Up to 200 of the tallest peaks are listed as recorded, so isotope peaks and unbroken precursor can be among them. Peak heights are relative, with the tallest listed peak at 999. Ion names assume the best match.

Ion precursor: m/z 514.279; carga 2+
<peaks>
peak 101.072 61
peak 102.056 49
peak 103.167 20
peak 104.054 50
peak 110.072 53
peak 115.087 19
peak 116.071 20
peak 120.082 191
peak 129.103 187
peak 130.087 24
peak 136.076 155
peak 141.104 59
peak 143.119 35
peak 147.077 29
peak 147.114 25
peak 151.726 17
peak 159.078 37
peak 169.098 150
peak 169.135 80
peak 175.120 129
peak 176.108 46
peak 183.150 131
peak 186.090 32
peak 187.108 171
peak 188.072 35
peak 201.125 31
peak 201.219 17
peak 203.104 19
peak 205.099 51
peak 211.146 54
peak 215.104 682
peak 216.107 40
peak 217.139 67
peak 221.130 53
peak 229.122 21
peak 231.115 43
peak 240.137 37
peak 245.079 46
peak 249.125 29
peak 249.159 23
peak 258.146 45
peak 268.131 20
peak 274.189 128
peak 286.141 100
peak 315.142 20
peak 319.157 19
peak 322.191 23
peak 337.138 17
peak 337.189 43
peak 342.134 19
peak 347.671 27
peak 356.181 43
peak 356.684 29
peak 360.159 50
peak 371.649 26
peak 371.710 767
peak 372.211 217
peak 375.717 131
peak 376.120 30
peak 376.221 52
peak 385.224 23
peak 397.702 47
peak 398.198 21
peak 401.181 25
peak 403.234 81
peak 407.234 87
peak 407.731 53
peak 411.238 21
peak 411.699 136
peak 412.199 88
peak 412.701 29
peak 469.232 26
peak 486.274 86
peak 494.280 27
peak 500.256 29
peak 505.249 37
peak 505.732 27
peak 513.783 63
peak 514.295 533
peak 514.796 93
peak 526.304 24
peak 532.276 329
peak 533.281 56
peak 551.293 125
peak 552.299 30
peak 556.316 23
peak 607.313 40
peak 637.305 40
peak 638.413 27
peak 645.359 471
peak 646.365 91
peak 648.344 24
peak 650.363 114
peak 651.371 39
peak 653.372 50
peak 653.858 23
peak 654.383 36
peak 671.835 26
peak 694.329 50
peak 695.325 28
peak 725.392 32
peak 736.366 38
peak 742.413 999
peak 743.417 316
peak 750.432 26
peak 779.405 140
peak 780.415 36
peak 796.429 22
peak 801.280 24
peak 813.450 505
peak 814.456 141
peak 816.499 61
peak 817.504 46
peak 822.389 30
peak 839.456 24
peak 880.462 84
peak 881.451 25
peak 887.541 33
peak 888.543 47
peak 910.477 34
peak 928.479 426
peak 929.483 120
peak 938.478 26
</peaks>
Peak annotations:
175.120,y1
274.189,y2
403.234,y3
532.276,y4
645.359,y5
742.413,y6
371.710,y6²⁺
813.450,y7
928.479,y8
215.104,b2
286.141,b3
385.224,y3-H2O
725.392,y6-NH3
796.429,y7-NH3
268.131,b3-H2O
607.313,b6-H2O
187.108,a2
258.146,a3
141.104,int. AP-CO
169.098,int. AP
183.150,int. PL-CO
201.125,int. EV-CO
211.146,int. PL
229.122,int. EV
469.232,int. PLEE
102.056,imm(E)
216.107,b2+i
372.211,y6²⁺+i
533.281,y4+i
646.365,y5+i
743.417,y6+i
814.456,y7+i
929.483,y8+i
Sequence: VDAPLEEVR (99%)
Formula: C44H74N12O16; Intensity explained: 58%

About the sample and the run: The sample under study is from Desulfofundulus sp. TPOSR. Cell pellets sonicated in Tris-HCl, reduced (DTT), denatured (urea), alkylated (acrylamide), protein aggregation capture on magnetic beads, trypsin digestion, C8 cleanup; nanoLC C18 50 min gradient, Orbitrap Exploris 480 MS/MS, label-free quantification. Enzyme used for proteolysis: trypsin. The instrument in this experiment was Orbitrap Exploris 480; ions were fragmented by HCD.